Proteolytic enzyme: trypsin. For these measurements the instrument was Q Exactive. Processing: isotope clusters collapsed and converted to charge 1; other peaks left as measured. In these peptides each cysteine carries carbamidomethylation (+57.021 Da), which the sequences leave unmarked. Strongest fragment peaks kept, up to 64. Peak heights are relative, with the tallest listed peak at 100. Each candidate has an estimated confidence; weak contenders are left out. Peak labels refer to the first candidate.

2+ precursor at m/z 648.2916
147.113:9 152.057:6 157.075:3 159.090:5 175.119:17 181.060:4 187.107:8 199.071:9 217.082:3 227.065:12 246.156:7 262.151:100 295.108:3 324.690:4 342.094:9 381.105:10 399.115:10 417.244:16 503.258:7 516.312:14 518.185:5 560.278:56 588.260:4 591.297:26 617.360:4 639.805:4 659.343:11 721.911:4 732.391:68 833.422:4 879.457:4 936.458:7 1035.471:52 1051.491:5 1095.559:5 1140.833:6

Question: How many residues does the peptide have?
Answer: 12 amino acid residues.

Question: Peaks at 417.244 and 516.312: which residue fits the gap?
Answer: Observed 99.068, residue mass 99.068, matched to valine (V).

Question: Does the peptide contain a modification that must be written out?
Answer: Yes, it carries deamidation on N6.

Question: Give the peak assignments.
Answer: 147.113 [y1]; 217.082 [a2]; 227.065 [b2-18]; 342.094 [b3-18]; 399.115 [b4-18]; 417.244 [y4]; 516.312 [y5]; 617.360 [y6]; 732.391 [y7]; 879.457 [y8]

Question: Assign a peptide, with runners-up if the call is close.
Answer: EDDGFN(+0.98)TVGNVK
How sure: confident
Other candidates: -

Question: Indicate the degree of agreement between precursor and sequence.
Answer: With a calculated m/z of 648.2911, the error comes to +0.7 ppm.

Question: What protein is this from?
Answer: 26S rRNA (cytosine-C(5))-methyltransferase nsun-1 (nsun-1, Q9TYV5), residues 616 to 627.

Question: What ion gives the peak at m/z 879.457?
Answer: You are looking at y8 at m/z 879.457, which corresponds to the last 8 residues (FNTVGNVK), charge 1+.

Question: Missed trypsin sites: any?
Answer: No, none.